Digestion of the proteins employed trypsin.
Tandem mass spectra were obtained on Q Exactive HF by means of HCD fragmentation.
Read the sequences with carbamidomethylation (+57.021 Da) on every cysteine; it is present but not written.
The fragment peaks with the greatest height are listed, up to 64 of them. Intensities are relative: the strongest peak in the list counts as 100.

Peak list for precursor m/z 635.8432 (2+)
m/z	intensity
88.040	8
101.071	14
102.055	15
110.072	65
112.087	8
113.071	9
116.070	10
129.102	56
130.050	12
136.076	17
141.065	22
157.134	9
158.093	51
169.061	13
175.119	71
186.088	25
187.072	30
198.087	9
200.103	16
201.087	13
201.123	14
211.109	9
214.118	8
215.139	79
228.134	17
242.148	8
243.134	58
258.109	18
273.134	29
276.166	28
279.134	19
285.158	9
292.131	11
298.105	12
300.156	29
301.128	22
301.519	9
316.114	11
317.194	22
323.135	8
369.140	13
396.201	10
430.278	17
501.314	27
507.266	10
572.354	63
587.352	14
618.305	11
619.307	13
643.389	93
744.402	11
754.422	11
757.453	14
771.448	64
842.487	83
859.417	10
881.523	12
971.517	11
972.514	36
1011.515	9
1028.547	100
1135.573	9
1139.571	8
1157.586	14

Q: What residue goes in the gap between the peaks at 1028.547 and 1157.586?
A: The residue matching the gap of 129.039 is glutamate (E), residue mass 129.043.

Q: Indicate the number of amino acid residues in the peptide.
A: Residues: 13.

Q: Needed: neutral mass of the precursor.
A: (m/z − 1.00728) × 2 = 1269.672 Da.

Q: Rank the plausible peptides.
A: IEGEAQAAAIAAR
Match confidence: 99%

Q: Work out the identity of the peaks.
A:
  101.071 Q immonium
  102.055 E immonium
  112.087 R-17 immonium
  158.093 y1-17
  169.061 int EG-18
  175.119 y1
  187.072 int EG
  200.103 int AQ
  201.087 int EA
  214.118 int AAA
  215.139 a2
  243.134 b2
  258.109 int GEA
  298.105 int EGE-18
  300.156 b3
  316.114 int EGE
  317.194 y3
  430.278 y4
  501.314 y5
  572.354 y6
  643.389 y7
  754.422 y8-17
  771.448 y8
  842.487 y9
  971.517 y10
  1011.515 y11-17
  1028.547 y11
  1139.571 y12-18
  1157.586 y12

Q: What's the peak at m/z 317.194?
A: m/z 317.194 corresponds to y3, i.e. the last 3 residues (AAR), charge 1+.

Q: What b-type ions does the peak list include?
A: b2 and b3.

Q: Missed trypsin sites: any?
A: Missed cleavages: none.